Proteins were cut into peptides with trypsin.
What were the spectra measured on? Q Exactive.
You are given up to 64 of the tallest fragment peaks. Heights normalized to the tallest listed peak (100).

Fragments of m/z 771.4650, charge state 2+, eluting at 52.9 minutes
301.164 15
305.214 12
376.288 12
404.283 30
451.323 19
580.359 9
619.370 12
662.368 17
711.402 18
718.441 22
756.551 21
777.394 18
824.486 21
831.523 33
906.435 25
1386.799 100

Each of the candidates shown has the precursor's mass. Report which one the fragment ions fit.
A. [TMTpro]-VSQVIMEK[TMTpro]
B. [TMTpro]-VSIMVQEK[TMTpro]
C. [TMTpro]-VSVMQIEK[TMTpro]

A. Ion matches (b and y): 8 for A, 3 for B and 3 for C.

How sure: almost certain
Assignments: 451.323 -> y1 | 580.359 -> y2 | 711.402 -> y3 | 824.486 -> y4 | 404.283 -> b1 | 619.370 -> b3 | 718.441 -> b4 | 831.523 -> b5 | 376.288 -> a1 | 305.214 -> tag ion